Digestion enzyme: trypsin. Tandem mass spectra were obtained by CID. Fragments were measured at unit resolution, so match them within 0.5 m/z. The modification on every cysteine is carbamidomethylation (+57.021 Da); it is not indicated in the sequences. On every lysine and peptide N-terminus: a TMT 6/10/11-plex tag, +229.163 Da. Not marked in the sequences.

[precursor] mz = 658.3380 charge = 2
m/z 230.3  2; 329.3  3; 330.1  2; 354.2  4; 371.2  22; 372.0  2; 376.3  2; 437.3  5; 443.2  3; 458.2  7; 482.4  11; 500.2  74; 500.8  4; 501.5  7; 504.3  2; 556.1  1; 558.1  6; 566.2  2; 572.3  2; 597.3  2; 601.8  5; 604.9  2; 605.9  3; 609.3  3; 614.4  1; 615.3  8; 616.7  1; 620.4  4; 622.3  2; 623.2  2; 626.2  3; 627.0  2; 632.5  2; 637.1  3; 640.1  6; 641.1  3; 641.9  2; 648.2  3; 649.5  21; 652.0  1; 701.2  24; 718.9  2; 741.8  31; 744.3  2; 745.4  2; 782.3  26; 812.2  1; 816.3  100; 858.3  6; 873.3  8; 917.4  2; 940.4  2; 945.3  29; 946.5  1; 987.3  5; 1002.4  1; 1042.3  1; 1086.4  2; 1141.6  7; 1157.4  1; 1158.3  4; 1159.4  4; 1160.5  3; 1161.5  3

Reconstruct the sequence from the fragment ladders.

The neutral mass is 1314.661 Da for the 2+ precursor at m/z 658.3380.

The y series goes from the C-terminus, and its starting value is water plus a proton (19.018):
y 371.2: +352.2 = a stretch of undetermined residues
y 500.2: +129.0 = E
y 615.3: +115.1 = D
y 858.3: +243.0 = maybe D + Q, or E + N, or G + W, or R + S; order not shown
y 987.3: +129.0 = E
From the last y ion up to MH+: 328.4 = V with the terminal +229.16

b-ion ladder, read starting at the N-terminus, from a single proton (1.007):
b1 329.3: +328.3 = V with the terminal +229.16
b2 458.2: +128.9 = E
b3 572.3: +114.1 = N
b4 701.2: +128.9 = E
b5 816.3: +115.1 = D
b6 945.3: +129.0 = E
b8 1141.6: +196.3 = maybe P + V; order not shown
The gap from the last b ion to the whole peptide (MH+, less water) is 156.1, which corresponds to R

Reading, N- to C-terminus: VENEDE[196.3 Da]R (unresolved stretches are given as masses).

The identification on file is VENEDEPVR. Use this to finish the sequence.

196.3 = PV (calculated 196.121)
Whole peptide: calculated 1314.662 Da, measured 1314.661.

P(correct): 99%
Interpreted peaks:
y3+	371.2
y4+	500.2
y5+	615.3
y7+	858.3
y8+	987.3
b1+	329.3
b2+	458.2
b3+	572.3
b4+	701.2
b5+	816.3
b6+	945.3
b8+	1141.6
y5-H2O+	597.3
a6+	917.4
p-H2O++	649.5
y3+ isotope	372.0
b6+ isotope	946.5